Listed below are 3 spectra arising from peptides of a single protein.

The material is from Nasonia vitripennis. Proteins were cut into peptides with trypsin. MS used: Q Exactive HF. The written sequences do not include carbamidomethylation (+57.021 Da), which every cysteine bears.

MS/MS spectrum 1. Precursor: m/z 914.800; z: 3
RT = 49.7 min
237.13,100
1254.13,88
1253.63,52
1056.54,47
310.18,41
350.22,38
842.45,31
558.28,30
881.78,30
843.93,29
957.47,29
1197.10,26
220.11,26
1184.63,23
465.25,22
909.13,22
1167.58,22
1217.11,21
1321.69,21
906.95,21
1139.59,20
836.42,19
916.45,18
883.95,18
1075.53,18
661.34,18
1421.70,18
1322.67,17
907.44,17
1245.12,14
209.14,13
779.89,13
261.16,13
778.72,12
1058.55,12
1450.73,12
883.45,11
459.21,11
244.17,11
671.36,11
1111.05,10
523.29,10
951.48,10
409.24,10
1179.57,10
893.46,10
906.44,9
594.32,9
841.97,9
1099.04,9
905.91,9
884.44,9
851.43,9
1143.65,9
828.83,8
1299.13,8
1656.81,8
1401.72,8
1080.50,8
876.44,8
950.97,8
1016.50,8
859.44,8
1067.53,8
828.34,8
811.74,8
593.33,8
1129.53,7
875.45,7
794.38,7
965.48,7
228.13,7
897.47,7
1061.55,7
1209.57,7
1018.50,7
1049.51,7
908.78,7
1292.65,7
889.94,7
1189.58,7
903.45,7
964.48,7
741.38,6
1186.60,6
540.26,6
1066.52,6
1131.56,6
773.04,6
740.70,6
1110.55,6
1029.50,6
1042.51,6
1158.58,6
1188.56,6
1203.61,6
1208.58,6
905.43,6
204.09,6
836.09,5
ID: VHLDKNEQTNIEHKVDTFANVYK (confident)
Annotated peaks: 237.13 [b2], 1254.13 [y21²⁺ M+1], 1253.63 [y21²⁺], 1056.54 [y9], 310.18 [y2], 350.22 [b3], 842.45 [y7], 881.78 [y22³⁺], 843.93 [b14²⁺], 957.47 [y8], 1197.10 [y20²⁺], 1184.63 [y10], 465.25 [b4], 909.13 [precursor-NH3³⁺], 1167.58 [b20²⁺], 1217.11 [b21²⁺], 1321.69 [y11], 1139.59 [y19²⁺], 836.42 [b7], 1075.53 [y18²⁺], 661.34 [y11²⁺], 1421.70 [b12], 1245.12 [y21-NH3²⁺], 209.14 [a2], 779.89 [b13²⁺], 1450.73 [y12], 1111.05 [b19²⁺ M+1], 523.29 [y4], 951.48 [b16²⁺ M+1], 409.24 [y3], 1179.57 [b10], 893.46 [b15²⁺], 594.32 [y5], 950.97 [b16²⁺], 593.33 [b5], 965.48 [b8 M+1], 228.13 [int NI], 1018.50 [y17²⁺], 908.78 [precursor-H2O³⁺], 1292.65 [b11], 889.94 [y15²⁺], 964.48 [b8], 741.38 [y6], 1066.52 [b18-NH3²⁺], 1110.55 [b19²⁺], 1158.58 [b20-H2O²⁺], 1188.56 [y20-NH3²⁺], 1208.58 [b21-NH3²⁺], 836.09 [y21³⁺]

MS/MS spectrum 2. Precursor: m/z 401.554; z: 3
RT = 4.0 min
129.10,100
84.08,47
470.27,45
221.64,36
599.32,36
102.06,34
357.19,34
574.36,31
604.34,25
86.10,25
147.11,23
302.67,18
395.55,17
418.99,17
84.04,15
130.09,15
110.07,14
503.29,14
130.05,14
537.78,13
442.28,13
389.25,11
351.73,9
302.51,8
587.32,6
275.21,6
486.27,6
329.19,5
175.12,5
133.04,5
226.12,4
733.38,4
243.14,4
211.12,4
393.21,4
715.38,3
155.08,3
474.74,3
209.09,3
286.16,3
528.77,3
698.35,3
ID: AREIETNNKK (confident)
Annotated peaks: 129.10 [y1-H2O], 84.08 [imm. K-NH3], 470.27 [b4], 599.32 [b5], 102.06 [imm. E], 357.19 [b3], 604.34 [y5], 86.10 [imm. L/I], 147.11 [y1], 302.67 [y5²⁺], 395.55 [precursor-H2O³⁺], 84.04 [imm. E-H2O], 130.09 [y1-NH3], 503.29 [y4], 442.28 [a4], 389.25 [y3], 587.32 [y5-NH3], 275.21 [y2], 486.27 [y4-NH3], 329.19 [a3], 733.38 [y6], 243.14 [int NK], 211.12 [b2-NH3], 715.38 [y6-H2O], 528.77 [b9²⁺]

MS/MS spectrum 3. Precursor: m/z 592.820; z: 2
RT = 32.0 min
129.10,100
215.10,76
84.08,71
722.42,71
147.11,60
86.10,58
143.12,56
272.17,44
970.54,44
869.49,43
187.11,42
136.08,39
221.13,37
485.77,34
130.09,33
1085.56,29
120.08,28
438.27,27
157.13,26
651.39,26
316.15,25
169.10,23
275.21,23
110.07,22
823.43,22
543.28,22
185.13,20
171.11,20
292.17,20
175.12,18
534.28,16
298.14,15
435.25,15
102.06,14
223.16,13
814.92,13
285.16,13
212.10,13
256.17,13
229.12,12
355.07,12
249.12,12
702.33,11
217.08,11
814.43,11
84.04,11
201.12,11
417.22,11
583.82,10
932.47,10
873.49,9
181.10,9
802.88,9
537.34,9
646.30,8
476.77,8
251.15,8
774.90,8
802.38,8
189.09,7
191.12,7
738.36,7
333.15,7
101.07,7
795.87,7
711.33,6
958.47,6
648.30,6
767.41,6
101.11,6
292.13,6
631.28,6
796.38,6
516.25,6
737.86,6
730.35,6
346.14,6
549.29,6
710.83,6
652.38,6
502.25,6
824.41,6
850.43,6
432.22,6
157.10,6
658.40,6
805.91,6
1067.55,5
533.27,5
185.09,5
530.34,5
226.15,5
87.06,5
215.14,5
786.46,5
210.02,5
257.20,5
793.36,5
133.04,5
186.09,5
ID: VDTFANVYKK (confident)
Annotated peaks: 129.10 [y1-H2O], 215.10 [b2], 84.08 [imm. K-NH3], 722.42 [y6], 147.11 [y1], 970.54 [y8], 869.49 [y7], 187.11 [a2], 136.08 [imm. Y], 221.13 [int TF-CO], 485.77 [y8²⁺], 130.09 [y1-NH3], 1085.56 [y9], 120.08 [imm. F], 438.27 [y3], 651.39 [y5], 316.15 [b3], 275.21 [y2], 543.28 [y9²⁺], 292.17 [int YK], 534.28 [y9-H2O²⁺], 298.14 [b3-H2O], 435.25 [y7²⁺], 285.16 [int ANV], 249.12 [int TF], 217.08 [int DT], 583.82 [precursor-H2O²⁺], 537.34 [y4], 476.77 [y8-H2O²⁺], 189.09 [int DT-CO], 333.15 [int FAN], 648.30 [b6], 101.11 [imm. K], 631.28 [b6-NH3], 516.25 [b5-H2O], 432.22 [int FANV], 1067.55 [y9-H2O], 87.06 [imm. N], 257.20 [y2-H2O], 186.09 [int AN]

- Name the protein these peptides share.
  40S ribosomal protein S7 (100114772, A0A7M7QMA7).

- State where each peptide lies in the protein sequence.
  AREIETNNKK (49-58), VHLDKNEQTNIEHKVDTFANVYK (156-178), VDTFANVYKK (170-179).

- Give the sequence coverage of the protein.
  Sequence coverage: 34/194 residues, 18%.